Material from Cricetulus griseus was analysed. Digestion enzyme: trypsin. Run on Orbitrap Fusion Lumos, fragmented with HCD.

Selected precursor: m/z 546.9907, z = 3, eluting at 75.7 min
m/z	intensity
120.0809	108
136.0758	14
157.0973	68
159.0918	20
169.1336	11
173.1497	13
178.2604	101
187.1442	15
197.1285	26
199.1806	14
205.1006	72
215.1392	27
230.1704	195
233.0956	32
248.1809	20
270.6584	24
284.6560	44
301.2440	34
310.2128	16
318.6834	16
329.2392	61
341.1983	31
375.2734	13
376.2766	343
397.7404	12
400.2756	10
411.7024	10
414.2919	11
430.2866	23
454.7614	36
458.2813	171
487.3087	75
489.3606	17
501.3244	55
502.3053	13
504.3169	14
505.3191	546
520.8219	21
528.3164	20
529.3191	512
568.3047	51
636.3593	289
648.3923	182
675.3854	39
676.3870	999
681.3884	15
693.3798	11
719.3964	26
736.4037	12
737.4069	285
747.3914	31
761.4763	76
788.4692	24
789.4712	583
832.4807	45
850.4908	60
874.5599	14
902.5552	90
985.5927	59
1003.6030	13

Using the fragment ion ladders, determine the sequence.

The precursor at m/z 546.9907 with charge 3+ has a neutral mass of 1637.950 Da.

y-ion ladder, read starting at the C-terminus, from H2O plus a proton (19.018):
y1 376.2766: +357.2588 = K(+229.16)
y2 505.3191: +129.0425 = E
y3 636.3593: +131.0402 = M
y4 737.4069: +101.0476 = T
y5 850.4908: +113.0839 = L/I
Step from the final y ion to the whole peptide (MH+): 788.47 = an unread stretch

b series, reading in from the N-terminus, initial value a proton (1.007):
b1 329.2392: +328.2319 = V with the terminal +229.16
b2 458.2813: +129.0421 = E
b3 529.3191: +71.0378 = A
b4 676.3870: +147.0679 = F
b5 789.4712: +113.0842 = L/I
b6 902.5552: +113.0840 = L/I
b7 1003.6030: +101.0478 = T
The gap from the last b ion to the whole peptide (MH+, less water) is 617.34, which corresponds to an unread stretch

The peptide comes out as (tmt)-VEAFLLTMEK(tmt), calculated mass 1637.947 Da. The mass differences alone cannot distinguish L from I.

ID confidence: 99%
Assigned peaks:
- y1, 376.2766
- y2, 505.3191
- y3, 636.3593
- y3²⁺, 318.6834
- y4, 737.4069
- y5, 850.4908
- b1, 329.2392
- b2, 458.2813
- b3, 529.3191
- b4, 676.3870
- b5, 789.4712
- b6, 902.5552
- b7, 1003.6030
- y2-H2O, 487.3087
- y4-H2O, 719.3964
- y5-H2O, 832.4807
- b7-H2O, 985.5927
- a1, 301.2440
- a2, 430.2866
- a3, 501.3244
- a4, 648.3923
- a5, 761.4763
- a6, 874.5599
- LT-CO internal, 187.1442
- LT-H2O internal, 197.1285
- TM-CO internal, 205.1006
- LT internal, 215.1392
- TM internal, 233.0956
- imm. F, 120.0809
- tag ion, 230.1704